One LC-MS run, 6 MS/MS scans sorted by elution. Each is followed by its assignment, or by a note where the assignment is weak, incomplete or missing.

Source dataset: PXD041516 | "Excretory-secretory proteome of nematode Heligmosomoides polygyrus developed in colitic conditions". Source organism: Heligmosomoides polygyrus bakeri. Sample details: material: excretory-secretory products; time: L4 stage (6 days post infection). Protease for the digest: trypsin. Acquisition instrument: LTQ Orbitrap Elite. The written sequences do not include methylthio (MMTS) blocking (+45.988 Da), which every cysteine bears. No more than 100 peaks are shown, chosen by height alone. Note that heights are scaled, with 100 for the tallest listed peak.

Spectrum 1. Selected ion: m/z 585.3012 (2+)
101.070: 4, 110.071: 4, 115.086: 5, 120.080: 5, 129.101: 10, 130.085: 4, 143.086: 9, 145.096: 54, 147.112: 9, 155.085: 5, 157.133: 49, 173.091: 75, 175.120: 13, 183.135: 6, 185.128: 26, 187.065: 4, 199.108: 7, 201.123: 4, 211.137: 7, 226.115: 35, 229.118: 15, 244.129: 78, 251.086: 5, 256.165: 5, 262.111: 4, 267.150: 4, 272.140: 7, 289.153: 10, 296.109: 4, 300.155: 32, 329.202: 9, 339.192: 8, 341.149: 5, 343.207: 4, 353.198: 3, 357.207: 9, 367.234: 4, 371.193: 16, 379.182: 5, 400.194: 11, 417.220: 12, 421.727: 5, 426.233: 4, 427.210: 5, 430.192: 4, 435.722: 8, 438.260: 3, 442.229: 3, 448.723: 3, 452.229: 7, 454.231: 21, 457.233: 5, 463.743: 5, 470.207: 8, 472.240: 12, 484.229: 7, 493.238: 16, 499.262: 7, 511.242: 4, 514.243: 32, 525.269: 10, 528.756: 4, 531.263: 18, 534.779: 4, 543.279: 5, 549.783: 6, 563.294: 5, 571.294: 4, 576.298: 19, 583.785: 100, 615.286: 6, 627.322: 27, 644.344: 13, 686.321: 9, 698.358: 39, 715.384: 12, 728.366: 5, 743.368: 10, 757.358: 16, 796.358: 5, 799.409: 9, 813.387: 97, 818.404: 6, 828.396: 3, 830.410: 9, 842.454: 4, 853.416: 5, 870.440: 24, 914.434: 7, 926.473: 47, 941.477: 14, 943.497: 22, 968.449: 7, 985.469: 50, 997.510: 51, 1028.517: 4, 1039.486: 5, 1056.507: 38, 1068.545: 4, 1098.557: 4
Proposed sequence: no peptide assigned

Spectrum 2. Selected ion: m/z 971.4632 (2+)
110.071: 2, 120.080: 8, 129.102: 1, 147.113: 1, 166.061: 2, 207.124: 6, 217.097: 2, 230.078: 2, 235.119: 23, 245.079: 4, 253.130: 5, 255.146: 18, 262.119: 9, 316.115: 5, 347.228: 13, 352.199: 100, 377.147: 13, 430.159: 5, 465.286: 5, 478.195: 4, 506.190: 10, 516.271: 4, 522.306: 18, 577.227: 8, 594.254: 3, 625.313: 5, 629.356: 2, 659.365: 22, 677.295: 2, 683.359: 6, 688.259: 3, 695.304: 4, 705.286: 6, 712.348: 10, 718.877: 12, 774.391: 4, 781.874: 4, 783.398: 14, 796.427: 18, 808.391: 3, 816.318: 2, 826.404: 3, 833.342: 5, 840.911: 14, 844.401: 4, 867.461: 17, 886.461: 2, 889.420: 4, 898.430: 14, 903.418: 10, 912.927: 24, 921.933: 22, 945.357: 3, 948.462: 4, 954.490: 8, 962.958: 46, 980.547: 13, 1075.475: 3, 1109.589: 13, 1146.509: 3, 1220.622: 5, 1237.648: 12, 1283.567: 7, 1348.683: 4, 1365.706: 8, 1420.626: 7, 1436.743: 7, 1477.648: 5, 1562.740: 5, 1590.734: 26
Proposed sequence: FNDEAQQQ[+0.9840]LAHHGLPHV (0.99)
Peaks accounted for: y2 255.146, y3 352.199, y4 465.286, y5 522.306, y6 659.365, y7 796.427, y8 867.461, y9 980.547, y10 1109.589, y11 1237.648, y12 1365.706, y12²⁺ 683.359, y13 1436.743, y13²⁺ 718.877, y14²⁺ 783.398, y15²⁺ 840.911, b2 262.119, b3 377.147, b4 506.190, b5 577.227, b6 705.286, b7 833.342, b9 1075.475, b10 1146.509, b11 1283.567, b12 1420.626, b13 1477.648, b14 1590.734, b15²⁺ 844.401, b16²⁺ 912.927, y11-NH3 1220.622, y12-NH3 1348.683, y14-H2O²⁺ 774.391, y16-NH3²⁺ 889.420, b6-NH3 688.259, b7-NH3 816.318, b8-NH3 945.357, a4 478.195, a6 677.295, a14 1562.740, parent-NH3²⁺ 962.958, PH-CO internal 207.124, ND internal 230.078, PH internal 235.119, DE internal 245.079, DEA internal 316.115, NDEA internal 430.159, immonium H 110.071, immonium F 120.080

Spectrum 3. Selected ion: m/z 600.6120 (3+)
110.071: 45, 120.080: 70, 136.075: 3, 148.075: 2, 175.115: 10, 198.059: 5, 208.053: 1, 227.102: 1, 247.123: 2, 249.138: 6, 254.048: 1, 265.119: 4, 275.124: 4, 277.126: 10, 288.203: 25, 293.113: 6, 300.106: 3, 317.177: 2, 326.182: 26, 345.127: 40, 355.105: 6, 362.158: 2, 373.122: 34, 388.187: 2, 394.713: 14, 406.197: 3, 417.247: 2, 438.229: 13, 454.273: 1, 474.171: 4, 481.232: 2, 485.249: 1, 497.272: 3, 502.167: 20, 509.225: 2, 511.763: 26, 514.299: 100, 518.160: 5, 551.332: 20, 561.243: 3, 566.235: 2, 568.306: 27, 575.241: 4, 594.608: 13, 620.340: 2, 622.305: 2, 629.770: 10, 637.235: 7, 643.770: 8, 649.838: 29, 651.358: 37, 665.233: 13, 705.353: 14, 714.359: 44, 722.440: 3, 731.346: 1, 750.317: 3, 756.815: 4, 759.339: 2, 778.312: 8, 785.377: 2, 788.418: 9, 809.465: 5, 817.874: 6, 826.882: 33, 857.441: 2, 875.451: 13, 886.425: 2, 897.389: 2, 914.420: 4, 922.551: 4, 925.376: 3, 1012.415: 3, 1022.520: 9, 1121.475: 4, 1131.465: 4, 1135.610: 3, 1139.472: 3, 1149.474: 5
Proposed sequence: [+27.9949]-FYEYFFSHHPELR (0.65); something unlisted (0.35)
Peaks accounted for: y2 288.203, y3 417.247, y4 514.299, y5 651.358, y5²⁺ 326.182, y6 788.418, y6²⁺ 394.713, y7 875.451, y7²⁺ 438.229, y8 1022.520, y8²⁺ 511.763, y11²⁺ 731.346, b5 778.312, b6 925.376, b7 1012.415, b8 1149.474, b8²⁺ 575.241, b9²⁺ 643.770, b11²⁺ 756.815, y4-NH3 497.272, y4-NH3²⁺ 249.138, y5-H2O²⁺ 317.177, y7-H2O 857.441, b8-H2O 1131.465, b8-H2O²⁺ 566.235, a1 148.075, a5 750.317, a6 897.389, a8 1121.475, parent-H2O³⁺ 594.608, PE internal 227.102, YE-CO internal 265.119, HH internal 275.124, YE internal 293.113, SHH internal 362.158, FSHH internal 509.225, immonium H 110.071, immonium F 120.080, immonium Y 136.075

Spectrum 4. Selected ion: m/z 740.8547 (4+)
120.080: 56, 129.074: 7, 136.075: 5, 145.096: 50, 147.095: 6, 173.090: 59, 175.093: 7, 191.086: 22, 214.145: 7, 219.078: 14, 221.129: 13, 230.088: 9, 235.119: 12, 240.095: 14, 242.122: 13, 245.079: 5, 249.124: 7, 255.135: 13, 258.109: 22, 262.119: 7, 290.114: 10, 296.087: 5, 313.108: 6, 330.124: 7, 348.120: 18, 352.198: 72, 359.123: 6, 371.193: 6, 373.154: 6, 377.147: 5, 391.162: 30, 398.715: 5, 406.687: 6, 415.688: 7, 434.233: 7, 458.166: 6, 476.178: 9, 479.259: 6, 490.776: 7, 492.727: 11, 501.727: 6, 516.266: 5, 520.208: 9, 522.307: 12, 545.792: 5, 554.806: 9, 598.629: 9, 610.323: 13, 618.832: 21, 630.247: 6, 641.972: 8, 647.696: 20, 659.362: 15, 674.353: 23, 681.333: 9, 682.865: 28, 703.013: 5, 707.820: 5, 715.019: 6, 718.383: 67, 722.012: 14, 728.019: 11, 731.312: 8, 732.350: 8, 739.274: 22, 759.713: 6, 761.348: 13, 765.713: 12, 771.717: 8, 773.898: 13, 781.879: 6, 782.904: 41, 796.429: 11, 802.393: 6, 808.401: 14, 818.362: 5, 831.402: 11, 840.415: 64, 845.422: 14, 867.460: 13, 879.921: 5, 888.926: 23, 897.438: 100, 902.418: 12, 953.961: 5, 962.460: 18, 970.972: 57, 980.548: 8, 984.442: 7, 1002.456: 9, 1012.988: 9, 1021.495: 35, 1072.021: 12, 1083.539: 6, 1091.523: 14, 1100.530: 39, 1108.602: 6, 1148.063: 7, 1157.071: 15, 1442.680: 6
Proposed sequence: TAW[+31.9898]EQLGTTFNDEAQQQLAHHGLPHV (0.90)
Peaks accounted for: y3 352.198, y5 522.307, y6 659.362, y7 796.429, y7²⁺ 398.715, y8 867.460, y8²⁺ 434.233, y9 980.548, y9²⁺ 490.776, y10 1108.602, y10²⁺ 554.806, y11²⁺ 618.832, y12²⁺ 682.865, y13²⁺ 718.383, y13³⁺ 479.259, y14²⁺ 782.904, y15²⁺ 840.415, y16²⁺ 897.438, y16³⁺ 598.629, y17²⁺ 970.972, y18²⁺ 1021.495, y18³⁺ 681.333, y19²⁺ 1072.021, y19³⁺ 715.019, y20²⁺ 1100.530, y21²⁺ 1157.071, y21³⁺ 771.717, b2 173.090, b3 391.162, b4 520.208, b6 761.348, b7 818.362, y11-NH3²⁺ 610.323, y12-NH3²⁺ 674.353, y14-H2O²⁺ 773.898, y16-NH3²⁺ 888.926, y17-NH3²⁺ 962.460, y18-NH3²⁺ 1012.988, y20-H2O²⁺ 1091.523, y21-H2O²⁺ 1148.063, b3-H2O 373.154, b5-H2O 630.247, b9-H2O 1002.456, a2 145.096, TF-CO internal 221.129, PH internal 235.119, DE internal 245.079, TF internal 249.124, EQ internal 258.109, FN internal 262.119, AW[+31.9898] internal 290.114, W[+31.9898]E internal 348.120, NDE internal 359.123, EQL internal 371.193, FND internal 377.147, W[+31.9898]EQ-H2O internal 458.166, W[+31.9898]EQ internal 476.178, immonium F 120.080

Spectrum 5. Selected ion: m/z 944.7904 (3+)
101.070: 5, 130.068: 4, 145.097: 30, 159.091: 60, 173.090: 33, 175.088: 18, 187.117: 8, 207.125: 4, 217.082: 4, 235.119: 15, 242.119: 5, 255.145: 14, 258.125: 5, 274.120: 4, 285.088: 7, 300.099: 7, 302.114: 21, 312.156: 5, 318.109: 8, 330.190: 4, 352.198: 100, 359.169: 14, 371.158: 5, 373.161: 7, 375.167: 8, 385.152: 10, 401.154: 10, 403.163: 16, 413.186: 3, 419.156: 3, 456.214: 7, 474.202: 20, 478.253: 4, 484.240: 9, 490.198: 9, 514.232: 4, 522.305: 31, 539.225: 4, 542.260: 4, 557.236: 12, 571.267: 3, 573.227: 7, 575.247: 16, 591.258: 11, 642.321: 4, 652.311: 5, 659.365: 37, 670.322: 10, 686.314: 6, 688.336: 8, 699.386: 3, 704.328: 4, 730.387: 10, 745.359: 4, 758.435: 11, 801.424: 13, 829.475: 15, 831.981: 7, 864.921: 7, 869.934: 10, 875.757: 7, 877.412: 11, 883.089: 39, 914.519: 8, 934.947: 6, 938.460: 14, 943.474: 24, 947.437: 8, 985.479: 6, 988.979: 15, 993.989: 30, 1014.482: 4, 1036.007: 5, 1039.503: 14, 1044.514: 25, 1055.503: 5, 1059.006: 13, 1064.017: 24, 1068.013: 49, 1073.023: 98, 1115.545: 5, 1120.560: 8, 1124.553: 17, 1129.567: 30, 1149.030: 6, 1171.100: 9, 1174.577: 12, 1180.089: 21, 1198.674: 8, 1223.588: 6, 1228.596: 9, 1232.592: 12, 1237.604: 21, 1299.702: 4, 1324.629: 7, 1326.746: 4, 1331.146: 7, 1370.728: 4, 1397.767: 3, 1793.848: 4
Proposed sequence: TAWDTLGTTFN[-17.0265]DEAQQQLAVHGLPHV (0.70); something unlisted (0.30)
Peaks accounted for: y2 255.145, y3 352.198, y5 522.305, y6 659.365, y6²⁺ 330.190, y7 758.435, y8 829.475, y11 1198.674, y12 1326.746, y13 1397.767, y13²⁺ 699.386, y16²⁺ 869.934, y18²⁺ 993.989, y19²⁺ 1044.514, y20²⁺ 1073.023, y21²⁺ 1129.567, y22²⁺ 1180.089, y23²⁺ 1237.604, b2 173.090, b3 359.169, b4 474.202, b5 575.247, b6 688.336, b7 745.359, b9 947.437, y17-NH3²⁺ 934.947, y18-NH3²⁺ 985.479, y19-NH3²⁺ 1036.007, y20-H2O²⁺ 1064.017, y21-H2O²⁺ 1120.560, y22-H2O²⁺ 1171.100, y23-H2O²⁺ 1228.596, b5-H2O 557.236, b6-H2O 670.322, b23-NH3²⁺ 1232.592, a2 145.097, PH-CO internal 207.125, DT internal 217.082, PH internal 235.119, AW internal 258.125, WD-CO internal 274.120, WD internal 302.114, WDT-H2O internal 385.152, WDT internal 403.163, immonium Q 101.070, immonium W 159.091

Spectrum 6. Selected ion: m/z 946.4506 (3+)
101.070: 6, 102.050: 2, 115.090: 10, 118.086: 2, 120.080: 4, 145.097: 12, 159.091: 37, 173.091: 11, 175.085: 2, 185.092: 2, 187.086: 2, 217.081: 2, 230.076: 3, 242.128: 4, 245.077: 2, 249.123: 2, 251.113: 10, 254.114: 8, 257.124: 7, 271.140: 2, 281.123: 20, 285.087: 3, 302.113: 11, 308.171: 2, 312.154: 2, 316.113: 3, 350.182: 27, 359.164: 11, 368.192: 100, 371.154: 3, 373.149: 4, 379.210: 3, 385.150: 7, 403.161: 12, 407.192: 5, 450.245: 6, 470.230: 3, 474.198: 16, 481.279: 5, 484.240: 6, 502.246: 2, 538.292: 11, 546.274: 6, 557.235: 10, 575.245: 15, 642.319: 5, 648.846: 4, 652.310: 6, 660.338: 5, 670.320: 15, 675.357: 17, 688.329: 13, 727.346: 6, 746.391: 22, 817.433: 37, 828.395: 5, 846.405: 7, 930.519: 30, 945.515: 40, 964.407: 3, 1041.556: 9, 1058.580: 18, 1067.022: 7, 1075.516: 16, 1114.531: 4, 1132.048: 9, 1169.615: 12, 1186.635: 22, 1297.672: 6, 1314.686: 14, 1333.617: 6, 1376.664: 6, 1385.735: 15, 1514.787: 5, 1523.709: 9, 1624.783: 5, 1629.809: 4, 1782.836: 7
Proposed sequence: TAWDTLGTTFNDEAQQQLAAHGLPH[+15.9949]V (0.65); TAWDTLGTTFNDEAQQQLAAHGLP[+15.9949]HV (0.25)
Peaks accounted for for the leading candidate: y1 118.086, y2 271.140, y3 368.192, y4 481.279, y5 538.292, y6 675.357, y7 746.391, y8 817.433, y9 930.519, y10 1058.580, y11 1186.635, y12 1314.686, y13 1385.735, y14 1514.787, y15 1629.809, y20²⁺ 1075.516, y21²⁺ 1132.048, b2 173.091, b3 359.164, b4 474.198, b5 575.245, b6 688.329, b8 846.405, y3-H2O 350.182, y10-NH3 1041.556, y11-NH3 1169.615, y12-NH3 1297.672, y20-NH3²⁺ 1067.022, b5-H2O 557.235, b6-H2O 670.320, b7-H2O 727.346, b8-H2O 828.395, a2 145.097, a6 660.338, DT internal 217.081, ND internal 230.076, DE internal 245.077, TF internal 249.123, PH[+15.9949] internal 251.113, QQ internal 257.124, WD internal 302.113, HGL internal 308.171, DEA internal 316.113, AWD internal 373.149, AHGL internal 379.210, WDT-H2O internal 385.150, WDT internal 403.161, GTTF internal 407.192, immonium Q 101.070, immonium F 120.080, immonium W 159.091